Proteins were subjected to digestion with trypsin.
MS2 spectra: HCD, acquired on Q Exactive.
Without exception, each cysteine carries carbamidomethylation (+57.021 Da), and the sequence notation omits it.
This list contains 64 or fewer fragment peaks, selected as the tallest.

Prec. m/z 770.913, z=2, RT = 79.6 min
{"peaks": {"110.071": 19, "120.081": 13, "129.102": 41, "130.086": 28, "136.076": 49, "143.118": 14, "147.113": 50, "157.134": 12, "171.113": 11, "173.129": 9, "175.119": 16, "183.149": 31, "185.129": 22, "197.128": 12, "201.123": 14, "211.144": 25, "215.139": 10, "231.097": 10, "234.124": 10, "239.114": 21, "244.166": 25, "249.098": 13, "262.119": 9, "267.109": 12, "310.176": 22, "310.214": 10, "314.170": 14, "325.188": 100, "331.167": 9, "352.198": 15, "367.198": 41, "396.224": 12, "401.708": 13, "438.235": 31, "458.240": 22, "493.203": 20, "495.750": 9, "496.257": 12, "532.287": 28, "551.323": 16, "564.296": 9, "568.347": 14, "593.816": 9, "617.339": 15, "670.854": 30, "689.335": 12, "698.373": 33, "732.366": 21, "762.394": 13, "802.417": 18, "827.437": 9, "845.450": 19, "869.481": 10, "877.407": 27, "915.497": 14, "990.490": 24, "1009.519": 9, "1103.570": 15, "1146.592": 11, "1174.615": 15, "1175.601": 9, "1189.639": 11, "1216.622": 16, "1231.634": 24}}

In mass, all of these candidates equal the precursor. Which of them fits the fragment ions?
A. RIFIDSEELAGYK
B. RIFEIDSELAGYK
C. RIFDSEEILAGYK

Candidate C, RIFDSEEILAGYK. How many b and y ions does each candidate match? 10 for A, 10 for B and 13 for C.

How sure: 0.90
Fragment assignments:
ion	m/z
y(1)	147.113
y(2)	310.176
y(3)	367.198
y(4)	438.235
y(5)	551.323
y(9)	1009.519
b(4)	532.287
b(7)	877.407
b(8)	990.490
b(8)²⁺	495.750
b(9)	1103.570
b(10)	1174.615
b(11)	1231.634
y(1)-H2O	129.102
y(1)-NH3	130.086
y(9)-H2O²⁺	496.257
b(12)-NH3²⁺	689.335
parent-NH3²⁺	762.394
Imm-F	120.081
Imm-Y	136.076